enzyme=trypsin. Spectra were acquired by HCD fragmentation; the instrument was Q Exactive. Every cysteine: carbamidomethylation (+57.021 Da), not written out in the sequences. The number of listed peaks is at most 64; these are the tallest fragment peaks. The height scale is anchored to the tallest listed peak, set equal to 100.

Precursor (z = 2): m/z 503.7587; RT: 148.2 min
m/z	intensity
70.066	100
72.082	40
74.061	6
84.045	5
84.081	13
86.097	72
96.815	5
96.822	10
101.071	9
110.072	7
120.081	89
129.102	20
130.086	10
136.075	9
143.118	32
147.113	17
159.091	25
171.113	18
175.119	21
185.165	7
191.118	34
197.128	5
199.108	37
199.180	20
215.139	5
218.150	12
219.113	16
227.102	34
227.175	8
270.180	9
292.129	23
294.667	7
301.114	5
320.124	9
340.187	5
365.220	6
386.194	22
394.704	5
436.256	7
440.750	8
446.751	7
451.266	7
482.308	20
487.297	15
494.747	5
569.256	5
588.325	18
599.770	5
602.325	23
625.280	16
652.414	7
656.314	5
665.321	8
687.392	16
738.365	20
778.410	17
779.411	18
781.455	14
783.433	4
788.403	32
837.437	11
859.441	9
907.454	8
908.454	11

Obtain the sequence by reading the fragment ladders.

For the precursor at m/z 503.7587 in charge state 2+, the neutral mass is 1005.503 Da.

y fragments, read from the C-terminus, starting with one water and one proton (19.018):
y1 175.119: +156.101 = R
y? 487.297: +312.178 = a gap of unknown composition
y? 602.325: +115.028 = D
y? 788.403: +186.078 = W
y? 859.441: +71.038 = A
Whole peptide (MH+) minus the last y ion: 147.07 = F

Sequence with mass gaps: FAWD(312.178 Da)R.

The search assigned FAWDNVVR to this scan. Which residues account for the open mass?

NVV weighs 312.180, for the gap of 312.178.
Whole peptide: calculated 1005.503 Da, measured 1005.503.

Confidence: firm
Matched peaks: 175.119 -> y1 | 487.297 -> y4 | 602.325 -> y5 | 788.403 -> y6 | 394.704 -> y6++ | 859.441 -> y7 | 219.113 -> b2 | 386.194 -> y6-NH3++ | 191.118 -> a2 | 494.747 -> precursor-H2O++ | 72.082 -> imm. V | 120.081 -> imm. F | 159.091 -> imm. W